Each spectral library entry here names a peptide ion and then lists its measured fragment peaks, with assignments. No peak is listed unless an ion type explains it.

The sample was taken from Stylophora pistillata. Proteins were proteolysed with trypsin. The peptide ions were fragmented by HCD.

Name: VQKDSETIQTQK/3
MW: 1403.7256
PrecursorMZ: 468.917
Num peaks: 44
129.103 86 y1-H2O
130.086 18 y1-NH3
147.113 37 y1
200.141 5 a2
211.107 16 b2-NH3
212.103 17 internal QT-H2O
217.082 6 internal SE
228.134 33 b2
230.114 17 internal QT
243.637 5 y4-H2O++
244.129 6 y4-NH3++
257.162 12 y2-H2O
258.144 23 y2-NH3
275.171 22 y2
309.184 4 y5++
340.161 5 internal QTQ-H2O
358.171 6 internal QTQ
372.187 6 internal QKD
376.219 56 y3
385.688 7 b7-H2O++
394.689 7 b7++
460.207 6 internal KDSE
471.257 12 b4
486.266 49 y4-H2O
487.252 71 y4-NH3
504.279 100 y4
558.288 5 b5
580.300 7 y10-H2O++
580.799 18 y10-NH3++
589.306 35 y10++
617.364 61 y5
644.332 39 y11-H2O++
644.825 54 y11-NH3++
653.333 5 y11++
687.330 13 b6
701.382 5 y6-NH3
718.411 55 y6
770.369 24 b7-H2O
788.380 37 b7
847.446 4 y7
883.454 5 b8-H2O
934.483 13 y8
1031.492 13 y9-H2O
1049.504 32 y9
Match confidence: near certain

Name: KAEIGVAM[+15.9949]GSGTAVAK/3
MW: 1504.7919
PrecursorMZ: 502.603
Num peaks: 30
129.102 100 y1-H2O
130.087 14 y1-NH3
147.113 29 y1
183.113 6 b2-NH3
200.140 18 b2
201.123 19 y2-NH3
205.064 8 internal M[+15.9949]G
218.150 24 y2
219.079 7 internal AM[+15.9949]
317.218 9 y3
329.183 8 b3
335.201 8 b7++
387.211 16 y9-CH4SO++
410.203 8 y9-H2O++
419.210 8 y9++
422.730 6 y10-CH4SO++
442.267 9 b4
454.728 6 y10++
455.226 7 y10++ iso1
481.274 15 b5-H2O
499.289 26 b5
546.325 32 y6
570.362 11 a6
598.356 54 b6
633.361 16 y7
669.393 64 b7
672.370 14 y8-H2O
690.379 77 y8
773.419 7 y9-CH4SO
837.415 13 y9
Match confidence: near certain

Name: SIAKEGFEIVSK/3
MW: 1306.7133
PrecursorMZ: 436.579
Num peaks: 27
120.081 14 immonium F
129.102 71 y1-H2O
130.086 4 y1-NH3
147.113 12 y1
159.112 4 internal VS-CO
173.128 100 a2
183.112 4 b2-H2O
185.165 9 internal IV-CO
187.108 2 internal VS
200.139 15 internal AK
201.123 18 b2
213.159 2 internal IV
215.139 2 y4-NH3++
216.133 4 y2-H2O
234.145 18 y2
311.174 2 internal AKE-H2O
329.181 5 internal AKE
333.213 12 y3
334.137 2 internal EGF
446.301 7 y4
518.787 7 y9++
545.300 2 y10-H2O++
554.306 18 y10++
575.339 4 y5
779.431 14 y7
890.454 6 y8-H2O
908.471 27 y8
Match confidence: near certain